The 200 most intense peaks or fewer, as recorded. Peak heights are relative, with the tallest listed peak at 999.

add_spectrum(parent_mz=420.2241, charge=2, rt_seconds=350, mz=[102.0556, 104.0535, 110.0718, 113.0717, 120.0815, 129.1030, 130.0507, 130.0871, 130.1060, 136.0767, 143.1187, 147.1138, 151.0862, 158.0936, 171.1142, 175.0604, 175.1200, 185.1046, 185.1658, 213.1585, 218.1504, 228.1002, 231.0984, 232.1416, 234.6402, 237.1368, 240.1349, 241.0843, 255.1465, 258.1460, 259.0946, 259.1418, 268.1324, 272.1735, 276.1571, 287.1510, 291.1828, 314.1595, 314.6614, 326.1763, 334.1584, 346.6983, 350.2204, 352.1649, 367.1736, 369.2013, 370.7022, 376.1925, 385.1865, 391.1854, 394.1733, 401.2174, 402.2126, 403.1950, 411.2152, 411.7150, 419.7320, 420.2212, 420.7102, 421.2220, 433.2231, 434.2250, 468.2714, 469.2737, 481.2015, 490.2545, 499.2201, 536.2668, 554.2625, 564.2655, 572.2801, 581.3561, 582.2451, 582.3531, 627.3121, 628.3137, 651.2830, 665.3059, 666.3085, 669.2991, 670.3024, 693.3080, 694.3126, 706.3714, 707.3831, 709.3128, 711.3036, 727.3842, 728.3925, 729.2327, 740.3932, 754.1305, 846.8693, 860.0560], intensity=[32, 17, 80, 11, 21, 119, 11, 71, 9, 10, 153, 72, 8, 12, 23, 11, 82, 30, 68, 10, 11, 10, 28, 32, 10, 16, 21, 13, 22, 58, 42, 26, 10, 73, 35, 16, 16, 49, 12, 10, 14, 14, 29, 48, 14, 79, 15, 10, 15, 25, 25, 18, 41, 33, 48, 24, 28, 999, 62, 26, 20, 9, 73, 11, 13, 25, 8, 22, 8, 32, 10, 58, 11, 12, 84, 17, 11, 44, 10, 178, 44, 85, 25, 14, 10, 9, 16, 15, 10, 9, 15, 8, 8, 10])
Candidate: EEIVHGR 98%
Mods: none | Formula: C35H58N12O12 | Precursor mass error: +4.7 ppm | Share of listed intensity explained: 18% | Backbone bonds with an ion: 5 of 6 | From protein: Flagellar Assembly Protein A N-terminal region domain-containing protein (DEACI_0234, A0A8S0WHV0) | Measured neutral mass: 838.434 Da | Specificity: one end was not made by the enzyme | Order not fixed by the main ion series: none
Peak assignments: a1 = 102.0556, imm. H = 110.0718, y1-NH3 = 158.0936, y1 = 175.1200, a2 = 231.0984, y2 = 232.1416, y4^2+ = 234.6402, b2-H2O = 241.0843, b2 = 259.0946, y5^2+ = 291.1828, y6-H2O^2+ = 346.6983, IVH internal = 350.2204, y3 = 369.2013, prec-H2O^2+ = 411.2152, prec-H2O^2+ 13C = 411.7150, y4 = 468.2714, y4 13C = 469.2737, y5 = 581.3561

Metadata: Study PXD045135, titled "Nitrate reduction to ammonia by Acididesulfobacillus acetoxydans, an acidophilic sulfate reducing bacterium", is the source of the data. In terms of species, the sample is from Acididesulfobacillus acetoxydans. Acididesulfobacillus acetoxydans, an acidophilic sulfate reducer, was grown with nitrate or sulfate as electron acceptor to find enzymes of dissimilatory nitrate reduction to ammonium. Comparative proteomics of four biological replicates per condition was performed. Conditions of this sample: strain: DSM 29876; material: cells; medium: anoxic basal medium with glycerol and yeast extract; time: mid-exponential phase; treatment: sulfate as electron acceptor (20 mM sulfate). Peptides were produced with trypsin as the protease. Mass spectrometer Orbitrap Exploris 480, fragmentation HCD.